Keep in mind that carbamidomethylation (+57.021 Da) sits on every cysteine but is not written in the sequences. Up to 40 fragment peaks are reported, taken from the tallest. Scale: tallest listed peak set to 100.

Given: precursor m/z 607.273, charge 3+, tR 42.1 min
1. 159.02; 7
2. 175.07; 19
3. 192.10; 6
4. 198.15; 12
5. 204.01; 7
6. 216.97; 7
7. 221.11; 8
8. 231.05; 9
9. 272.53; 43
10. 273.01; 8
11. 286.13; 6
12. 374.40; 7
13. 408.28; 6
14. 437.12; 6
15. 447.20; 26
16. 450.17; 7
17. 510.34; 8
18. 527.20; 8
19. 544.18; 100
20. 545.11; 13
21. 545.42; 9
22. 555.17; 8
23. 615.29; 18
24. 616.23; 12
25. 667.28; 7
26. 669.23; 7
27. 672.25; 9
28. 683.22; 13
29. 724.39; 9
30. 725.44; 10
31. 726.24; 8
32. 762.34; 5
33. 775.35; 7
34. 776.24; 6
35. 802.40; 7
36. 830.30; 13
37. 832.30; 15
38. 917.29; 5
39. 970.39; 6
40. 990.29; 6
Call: KFDEYFSAGCAPGSQR [0.99]
Modified residues: only the fixed ones
Chemical formula: C79H114N22O26S
Monoisotopic mass: 1818.7995 Da
Bonds covered: 9 of 15
Cleavage: one end was not made by the enzyme
Stretches of unproven order: K1-Y5, G13-Q15
Interpreted peaks: y5 = 544.18, y5^2 = 272.53, y4 = 447.20, y1 = 175.07, y6 = 615.29, y8 = 832.30, b6 = 830.30, b5 = 683.22, y5 M+1 = 545.11, y5-17 = 527.20, a6 = 802.40, y7 = 775.35, y2-17 = 286.13, y10 = 990.29, b8-18 = 970.39, b7 = 917.29

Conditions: The enzyme used for digestion was trypsin. Method used for fragmentation: HCD. Expect fragment mass errors of up to 0.5 m/z.